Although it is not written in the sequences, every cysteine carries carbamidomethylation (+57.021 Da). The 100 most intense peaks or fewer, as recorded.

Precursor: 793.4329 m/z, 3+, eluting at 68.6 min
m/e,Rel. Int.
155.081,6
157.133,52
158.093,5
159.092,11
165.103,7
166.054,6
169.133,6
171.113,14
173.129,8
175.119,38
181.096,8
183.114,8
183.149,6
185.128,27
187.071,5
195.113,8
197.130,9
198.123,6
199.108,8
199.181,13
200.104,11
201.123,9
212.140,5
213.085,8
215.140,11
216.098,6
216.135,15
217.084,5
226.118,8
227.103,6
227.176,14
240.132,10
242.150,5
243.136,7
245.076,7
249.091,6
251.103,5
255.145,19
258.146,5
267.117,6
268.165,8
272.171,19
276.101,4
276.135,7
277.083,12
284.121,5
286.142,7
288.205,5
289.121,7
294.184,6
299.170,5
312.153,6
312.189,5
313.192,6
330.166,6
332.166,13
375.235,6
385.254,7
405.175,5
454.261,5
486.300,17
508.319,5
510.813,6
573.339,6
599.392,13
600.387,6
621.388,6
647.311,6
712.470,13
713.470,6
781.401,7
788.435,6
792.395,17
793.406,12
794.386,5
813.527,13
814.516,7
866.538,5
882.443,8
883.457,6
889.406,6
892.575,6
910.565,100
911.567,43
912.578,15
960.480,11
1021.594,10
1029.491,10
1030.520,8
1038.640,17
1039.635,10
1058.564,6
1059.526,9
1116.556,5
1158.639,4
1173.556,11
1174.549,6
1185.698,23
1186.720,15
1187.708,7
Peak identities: 175.12 = y1 +R, 272.17 = y2 +P, 385.25 = y3 +L, 486.30 = y4 +T, 599.39 = y5 +L, 712.47 = y6 +L, 813.53 = y7 +T, 910.57 = y8 +P, 1038.64 = y9 +Q, 1185.70 = y10 +F, 185.13 = b2 +AI, 332.17 = b3 +M[Oxidation], 158.09 = y1-NH3, 255.15 = y2-NH3, 892.58 = y8-H2O, 1021.59 = y9-NH3, 510.81 = y9-H2O++, 268.17 = b3-CH4SO, 157.13 = a2, 171.11 = int PT-CO, 181.10 = int PT-H2O, 197.13 = int TL-H2O, 198.12 = int QP-CO, 199.11 = int PT, 199.18 = int LL-CO, 215.14 = int TL, 216.14 = int SK, 226.12 = int QP, 227.18 = int LL, 240.13 = int EK-H2O, 243.14 = int LE, 249.09 = int M[Oxidation]E-CO, 258.15 = int EK, 276.14 = int FQ, 277.08 = int M[Oxidation]E, 312.19 = int PTL, 713.47 = y6 M+1, 911.57 = y8 M+1, 912.58 = y8 M+2, 1039.64 = y9 M+1
ID: AIM[Oxidation]EKLEM[Oxidation]SKFQPTLLTLPR
Probability correct: 0.99
Modified residues: oxidation on M3 and oxidation on M8; Error: +0.8 ppm; Explained intensity: 60%; Bonds covered: 12 of 19; From protein: Plasma protease C1 inhibitor (SERPING1, P05155); Residues: 381-400; Organism: Homo sapiens

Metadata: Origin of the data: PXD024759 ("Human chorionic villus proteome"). Sample species: Homo sapiens. Sample details: material: chorionic villus. The digest was prepared with trypsin. Measured on Q Exactive.